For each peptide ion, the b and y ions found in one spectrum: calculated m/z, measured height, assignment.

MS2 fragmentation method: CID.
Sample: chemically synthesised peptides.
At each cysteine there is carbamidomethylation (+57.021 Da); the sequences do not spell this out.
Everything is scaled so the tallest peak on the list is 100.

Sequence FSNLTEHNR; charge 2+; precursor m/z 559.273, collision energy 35
175.1190	2	y1
235.1077	4	b2
278.1353	1	y4++
289.1619	13	y2
349.1506	16	b3
385.2012	4	y6++
415.1956	1	b7++
426.2208	37	y3
442.2227	37	y7++
462.2347	8	b4
472.2170	1	b8++
485.7387	32	y8++
555.2634	1	y4
563.2824	2	b5
656.3110	100	y5
692.3250	3	b6
769.3951	24	y6
829.3839	10	b7
883.4380	16	y7
943.4268	4	b8
970.4701	3	y8

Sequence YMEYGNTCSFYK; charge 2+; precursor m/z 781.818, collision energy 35
295.1111	23	b2
310.1761	10	y2
403.1811	1	y6++
424.1537	37	b3
457.2445	10	y3
488.7133	1	y8++
544.2766	19	y4
570.2449	6	y9++
587.2170	23	b4
634.7662	24	y10++
644.2385	9	b5
700.2865	15	y11++
704.3073	24	y5
758.2814	14	b6
805.3549	25	y6
859.3291	5	b7
919.3978	26	y7
976.4193	100	y8
1019.3597	6	b8
1106.3917	6	b9
1139.4827	98	y9
1253.4602	9	b10
1268.5253	89	y10
1399.5657	7	y11
1416.5236	11	b11

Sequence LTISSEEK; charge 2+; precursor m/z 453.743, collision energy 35
147.1128	1	y1
215.1390	32	b2
276.1554	4	y2
290.1347	1	y5++
328.2231	1	b3
346.6767	6	y6++
397.2005	2	y7++
405.1980	1	y3
415.2551	3	b4
492.2300	7	y4
502.2871	1	b5
579.2620	36	y5
631.3297	1	b6
692.3461	100	y6
760.3723	1	b7
793.3938	11	y7

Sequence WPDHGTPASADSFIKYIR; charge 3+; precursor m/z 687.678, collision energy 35
226.1368	3	y3++
284.1393	8	b2
288.2030	9	y2
290.1843	2	y4++
297.1270	3	b5++
346.7263	8	y5++
347.6508	1	b6++
396.1772	1	b7++
399.1663	20	b3
420.2605	13	y6++
451.2664	57	y3
463.7766	90	y7++
475.2118	6	b9++
510.7303	15	b10++
521.2900	8	y8++
536.2252	20	b4
568.2438	16	b11++
579.3613	79	y4
600.3246	31	y10++
611.7598	35	b12++
635.8431	9	y11++
684.3695	1	y12++
692.4454	40	y5
694.2944	7	b6
734.8934	21	y13++
741.8361	5	b14++
763.4041	79	y14++
791.3471	7	b7
805.8835	13	b15++
831.9335	100	y15++
839.5138	18	y6
862.3842	15	b8
887.4152	8	b16++
889.4470	31	y16++
926.5458	29	y7
937.9734	24	y17++
943.9572	15	b17++
949.4163	5	b9
1020.4534	6	b10
1041.5728	25	y8
1112.6099	10	y9
1135.4803	22	b11
1199.6418	6	y10
1222.5123	2	b12
1367.7318	8	y12
1369.5808	3	b13
1468.7794	1	y13
1482.6648	4	b14
1525.8009	1	y14
1610.7598	1	b15

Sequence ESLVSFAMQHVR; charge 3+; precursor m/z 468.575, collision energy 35
175.1190	1	y1
206.1268	1	y3++
217.0819	1	b2
270.1561	1	y4++
274.1874	1	y2
330.1660	1	b3
335.6763	3	y5++
371.1949	6	y6++
411.2463	16	y3
429.2344	1	b4
444.7291	21	y7++
488.2451	100	y8++
516.2664	1	b5
537.7793	22	y9++
539.3049	2	y4
594.3214	3	y10++
637.8373	1	y11++
663.3348	1	b6
670.3453	1	y5
734.3719	1	b7
741.3824	1	y6
865.4124	1	b8
888.4509	1	y7
975.4829	1	y8

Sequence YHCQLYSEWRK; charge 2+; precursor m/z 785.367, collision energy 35
301.1295	52	b2
303.2139	3	y2
353.1876	1	y5++
433.1867	1	b6++
461.1602	19	b3
476.7027	1	b7++
489.2932	30	y3
491.2613	1	y7++
541.2240	1	b8++
555.2905	1	y8++
589.2188	10	b4
618.3358	9	y4
634.2637	1	b9++
635.3058	30	y9++
702.3028	25	b5
703.8353	53	y10++
705.3679	37	y5
712.3142	41	b10++
865.3661	24	b6
868.4312	47	y6
952.3982	5	b7
981.5153	30	y7
1081.4408	20	b8
1109.5739	32	y8
1267.5200	7	b9
1269.6045	100	y9
1406.6633	1	y10
1423.6212	1	b10

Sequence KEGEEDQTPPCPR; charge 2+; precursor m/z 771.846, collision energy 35
258.1448	1	b2
272.1717	5	y2
315.1663	1	b3
364.1814	1	y6++
428.2107	1	y7++
432.2024	2	y3
444.2089	3	b4
529.2551	6	y4
556.2487	1	b10++
573.2515	5	b5
614.7668	1	y10++
626.3079	100	y5
636.2640	1	b11++
643.2775	1	y11++
688.2784	26	b6
707.7988	1	y12++
727.3556	19	y6
816.3370	5	b7
855.4141	33	y7
917.3847	29	b8
970.4411	13	y8
1014.4374	2	b9
1099.4836	10	y9
1111.4902	1	b10
1228.5262	2	y10
1271.5209	5	b11
1285.5477	16	y11
1368.5736	1	b12
1414.5903	9	y12

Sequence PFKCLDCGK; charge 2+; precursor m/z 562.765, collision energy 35
204.1343	3	y2
240.0996	1	y4++
245.1284	20	b2
267.1307	1	b4++
323.6727	1	b5++
364.1649	88	y3
373.2234	11	b3
440.7044	36	y7++
461.2015	5	b7++
479.1919	15	y4
489.7122	3	b8++
514.2386	43	y8++
533.2541	12	b4
592.2759	20	y5
646.3381	12	b5
752.3066	87	y6
761.3651	100	b6
880.4016	69	y7
921.3958	6	b7
978.4172	13	b8
1027.4700	8	y8

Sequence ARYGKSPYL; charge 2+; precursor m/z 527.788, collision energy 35
228.1455	5	b2
288.6663	1	b5++
295.1652	14	y2
304.1761	1	y5++
332.1823	1	b6++
380.7086	11	b7++
391.2088	3	b3
392.2180	40	y3
414.2185	13	y7++
448.2303	30	b4
462.2403	100	b8++
479.2500	17	y4
492.2691	4	y8++
576.3253	60	b5
607.3450	1	y5
663.3573	37	b6
664.3665	11	y6
760.4100	3	b7
827.4298	10	y7
923.4734	2	b8

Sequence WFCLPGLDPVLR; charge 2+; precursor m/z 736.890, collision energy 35
288.2030	1	y2
334.1550	5	b2
385.2320	1	y7++
387.2714	1	y3
433.7584	1	y8++
484.3242	10	y4
490.3004	1	y9++
494.1856	17	b3
570.3157	4	y10++
599.3511	3	y5
607.2697	26	b4
643.8499	1	y11++
704.3225	3	b5
712.4352	3	y6
761.3439	1	b6
769.4567	2	y7
866.5094	100	y8
874.4280	2	b7
979.5935	4	y9
989.4550	7	b8
1086.5077	1	b9
1139.6241	6	y10
1185.5762	1	b10
1286.6925	1	y11
1298.6602	2	b11

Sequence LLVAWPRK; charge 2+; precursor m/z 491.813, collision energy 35
147.1128	1	y1
227.1754	41	b2
293.6766	8	y4++
303.2139	1	y2
326.2438	17	b3
329.1952	5	y5++
378.7294	100	y6++
397.2809	8	b4
400.2667	38	y3
418.7607	1	b7++
435.2714	25	y7++
583.3602	5	b5
586.3460	56	y4
657.3831	75	y5
680.4130	1	b6
756.4515	64	y6
836.5141	4	b7
869.5356	2	y7

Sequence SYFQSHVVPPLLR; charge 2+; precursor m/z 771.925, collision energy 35
251.1026	1	b2
288.2030	1	y2
397.2683	1	y7++
398.1711	1	b3
401.2871	1	y3
425.1981	1	b7++
474.7323	1	b8++
498.3398	3	y4
509.3138	3	y9++
523.2587	1	b9++
526.2296	1	b4
573.3431	2	y10++
595.3926	100	y5
613.2617	2	b5
646.8773	14	y11++
684.8691	1	b12++
694.4610	39	y6
728.4090	3	y12++
750.3206	14	b6
793.5294	20	y7
849.3890	26	b7
930.5883	19	y8
948.4574	59	b8
1017.6204	11	y9
1045.5101	2	b9
1142.5629	1	b10
1145.6790	3	y10
1255.6470	2	b11
1292.7473	1	y11
1368.7311	3	b12

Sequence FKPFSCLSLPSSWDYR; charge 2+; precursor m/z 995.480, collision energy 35
338.1823	15	y2
373.2234	1	b3
453.2092	3	y3
484.2390	1	b8++
512.2484	1	y8++
520.2918	1	b4
589.3074	1	b10++
607.3239	2	b5
612.3064	1	y10++
632.8234	1	b11++
639.2885	4	y4
676.3394	2	b12++
692.3217	4	y11++
726.3206	5	y5
735.8377	2	y12++
767.3545	8	b6
769.3790	3	b13++
809.3719	1	y13++
813.3526	5	y6
826.8925	1	b14++
857.8983	63	y14++
880.4386	10	b7
908.4242	3	b15++
910.4053	100	y7
921.9458	5	y15++
967.4706	19	b8
1023.4894	16	y8
1080.5547	38	b9
1110.5215	29	y9
1177.6074	1	b10
1223.6055	9	y10
1264.6394	1	b11
1351.6715	3	b12
1383.6361	8	y11
1470.6682	10	y12
1537.7509	1	b13
1617.7366	3	y13
1652.7777	28	b14
1714.7894	32	y14
1815.8411	1	b15
1842.8843	1	y15

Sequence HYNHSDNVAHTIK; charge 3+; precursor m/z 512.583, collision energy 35
147.1128	3	y1
181.1259	1	y3++
208.0899	1	b3++
249.6554	1	y4++
260.1969	9	y2
276.6193	24	b4++
285.1739	5	y5++
301.1295	24	b2
320.1353	38	b5++
334.7081	3	y6++
361.2445	15	y3
377.6488	83	b6++
391.7296	16	y7++
415.1725	8	b3
434.6703	96	b7++
449.2431	19	y8++
484.2045	70	b8++
492.7591	67	y9++
498.3035	49	y4
519.7230	5	b9++
552.2314	38	b4
561.2885	16	y10++
569.3406	100	y5
588.2525	33	b10++
618.3100	39	y11++
638.7763	56	b11++
639.2634	56	b5
668.4090	24	y6
695.3184	49	b12++
699.8417	83	y12++
754.2903	17	b6
782.4519	40	y7
868.3333	5	b7
897.4789	28	y8
967.4017	7	b8
984.5109	10	y9
1038.4388	9	b9
1121.5698	1	y10
1175.4977	1	b10
1235.6127	1	y11